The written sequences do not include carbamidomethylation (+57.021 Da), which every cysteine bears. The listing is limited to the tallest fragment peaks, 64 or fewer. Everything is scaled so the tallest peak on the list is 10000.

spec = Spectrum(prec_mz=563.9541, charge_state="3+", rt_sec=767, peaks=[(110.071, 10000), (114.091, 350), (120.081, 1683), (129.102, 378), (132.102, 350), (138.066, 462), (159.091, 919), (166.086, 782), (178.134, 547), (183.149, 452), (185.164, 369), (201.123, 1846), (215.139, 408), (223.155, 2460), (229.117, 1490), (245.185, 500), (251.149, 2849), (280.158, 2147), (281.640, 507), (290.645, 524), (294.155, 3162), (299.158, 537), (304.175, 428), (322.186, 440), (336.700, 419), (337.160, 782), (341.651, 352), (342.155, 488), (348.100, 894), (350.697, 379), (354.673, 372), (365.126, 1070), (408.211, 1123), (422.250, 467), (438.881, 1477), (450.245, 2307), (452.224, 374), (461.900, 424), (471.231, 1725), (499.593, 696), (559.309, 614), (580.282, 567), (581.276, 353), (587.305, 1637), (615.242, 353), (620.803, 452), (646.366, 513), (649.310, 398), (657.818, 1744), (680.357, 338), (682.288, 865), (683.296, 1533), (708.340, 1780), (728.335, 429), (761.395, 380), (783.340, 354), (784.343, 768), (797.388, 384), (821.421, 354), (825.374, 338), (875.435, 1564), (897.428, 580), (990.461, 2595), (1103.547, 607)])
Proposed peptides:
1) HLAQHLN(deam)NDRNPLF, 99%
Modifications: deamidation on N7
Formula: C74H112N24O22
Calculated mass: 1688.8383 Da
Backbone bonds with an ion: 10 of 13
Protein: Semenogelin-1 (SEMG1, P04279)
Protein's organism: Homo sapiens
Precursor neutral mass: 1688.840 Da
Peak labels: 110.07 (imm H), 120.08 (imm F), 166.09 (y1), 201.12 (internal-LN(deam)-28), 223.16 (a2), 229.12 (internal-LN(deam)), 251.15 (b2), 294.16 (b5^2+), 304.18 (b3-18), 322.19 (b3), 337.16 (internal-AQH), 350.70 (b6^2+), 408.21 (b7^2+), 422.25 (a4), 450.25 (b4), 559.31 (a5), 587.31 (b5), 620.80 (y10^2+), 646.37 (y5), 649.31 (b11-17^2+), 657.82 (b11^2+), 761.40 (y6), 875.44 (y7), 990.46 (y8), 1103.55 (y9)

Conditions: This sample is of Homo sapiens origin. Sample details: material: seminal plasma. Precursors were fragmented using HCD.